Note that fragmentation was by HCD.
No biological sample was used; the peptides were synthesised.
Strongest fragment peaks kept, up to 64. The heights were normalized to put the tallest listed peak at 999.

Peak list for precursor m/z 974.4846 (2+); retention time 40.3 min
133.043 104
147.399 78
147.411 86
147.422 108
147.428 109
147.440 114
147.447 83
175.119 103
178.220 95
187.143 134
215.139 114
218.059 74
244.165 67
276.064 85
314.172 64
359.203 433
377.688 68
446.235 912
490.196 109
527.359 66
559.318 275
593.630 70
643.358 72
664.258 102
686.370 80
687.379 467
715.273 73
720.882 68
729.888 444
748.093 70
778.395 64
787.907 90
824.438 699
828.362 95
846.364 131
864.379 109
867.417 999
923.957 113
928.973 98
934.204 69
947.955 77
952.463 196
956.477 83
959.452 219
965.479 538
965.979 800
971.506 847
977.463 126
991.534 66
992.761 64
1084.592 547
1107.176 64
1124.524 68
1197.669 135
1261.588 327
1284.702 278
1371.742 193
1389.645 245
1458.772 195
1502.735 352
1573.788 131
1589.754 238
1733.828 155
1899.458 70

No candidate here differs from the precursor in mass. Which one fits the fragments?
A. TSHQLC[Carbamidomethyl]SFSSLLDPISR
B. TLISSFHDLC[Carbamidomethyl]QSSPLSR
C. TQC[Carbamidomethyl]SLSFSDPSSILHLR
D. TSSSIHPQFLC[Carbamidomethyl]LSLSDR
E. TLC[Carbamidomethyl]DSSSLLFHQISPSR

The answer is E. b and y ions with a match: 2 for A, 7 for B, 2 for C, 2 for D and 28 for E.

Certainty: 99%
Annotated peaks: 133.043 is imm. C(cam), 175.119 is y_1, 187.143 is a_2, 215.139 is b_2, 276.064 is internal C[Carbamidomethyl]D, 359.203 is y_3, 446.235 is y_4, 490.196 is b_4, 559.318 is y_5, 664.258 is b_6, 686.370 is y_12 2+, 687.379 is y_6, 720.882 is y_13-H2O 2+, 729.888 is y_13 2+, 778.395 is y_14-H2O 2+, 824.438 is y_7, 846.364 is b_8-H2O, 864.379 is b_8, 867.417 is y_15 2+, 923.957 is y_16 2+, 959.452 is b_9-H2O, 965.479 is precursor-H2O 2+, 965.979 is precursor-NH3 2+, 971.506 is y_8, 977.463 is b_9, 1084.592 is y_9, 1124.524 is b_10, 1197.669 is y_10, 1261.588 is b_11, 1284.702 is y_11, 1371.742 is y_12, 1389.645 is b_12, 1458.772 is y_13, 1502.735 is b_13, 1573.788 is y_14, 1589.754 is b_14, 1733.828 is y_15